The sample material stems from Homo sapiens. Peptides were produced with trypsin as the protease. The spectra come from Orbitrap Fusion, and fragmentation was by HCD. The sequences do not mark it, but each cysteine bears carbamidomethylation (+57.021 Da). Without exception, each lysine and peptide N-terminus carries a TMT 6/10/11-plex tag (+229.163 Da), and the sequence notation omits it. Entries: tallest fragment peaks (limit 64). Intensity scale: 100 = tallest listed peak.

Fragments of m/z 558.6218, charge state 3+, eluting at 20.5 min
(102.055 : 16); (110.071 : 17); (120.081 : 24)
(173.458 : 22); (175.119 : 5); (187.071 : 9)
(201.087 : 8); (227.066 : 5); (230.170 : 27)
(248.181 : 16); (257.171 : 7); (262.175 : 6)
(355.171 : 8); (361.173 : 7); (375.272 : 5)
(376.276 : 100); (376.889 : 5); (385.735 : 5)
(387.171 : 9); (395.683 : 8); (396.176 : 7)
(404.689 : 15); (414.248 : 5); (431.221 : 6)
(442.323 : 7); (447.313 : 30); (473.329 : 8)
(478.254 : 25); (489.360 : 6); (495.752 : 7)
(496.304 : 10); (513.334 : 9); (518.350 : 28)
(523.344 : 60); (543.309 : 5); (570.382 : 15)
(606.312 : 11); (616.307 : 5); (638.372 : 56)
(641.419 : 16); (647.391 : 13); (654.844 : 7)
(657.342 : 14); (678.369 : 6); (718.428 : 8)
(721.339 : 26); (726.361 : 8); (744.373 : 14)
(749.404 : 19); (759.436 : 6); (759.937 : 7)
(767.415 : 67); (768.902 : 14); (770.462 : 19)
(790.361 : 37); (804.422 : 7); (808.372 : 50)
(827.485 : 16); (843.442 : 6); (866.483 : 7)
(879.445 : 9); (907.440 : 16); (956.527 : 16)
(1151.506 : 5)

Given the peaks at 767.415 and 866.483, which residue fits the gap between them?
Gap of 99.068 observed, consistent with residue mass 99.068 for valine (V).

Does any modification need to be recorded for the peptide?
Yes, the peptide has oxidation on M2.

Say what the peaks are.
376.276,y1 +K
523.344,y2 +F
262.175,y2^2
638.372,y3 +D
767.415,y4 +E
866.483,y5 +V
478.254,b2 +TM[+15.9949]
606.312,b3 +Q
721.339,b4 +D
808.372,b5 +S
907.440,b6 +V
1151.506,b8 +ED
749.404,y4-H2O
657.342,b4-CH4SO
744.373,b5-CH4SO
790.361,b5-H2O
843.442,b6-CH4SO
879.445,a6
102.055,imm. E
120.081,imm. F
230.170,intact tag

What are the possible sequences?
TM[+15.9949]QDSVEDFK - confident, 99%
Apparently also in the isolation window: IVQAEGEAEAAK/3 at m/z 558.65, with b2 442.323, y2 447.313, y3 518.350, b3 570.382, b4 641.419, y4 647.391, y5 718.428, b5 770.462, b6 827.485, b7 956.527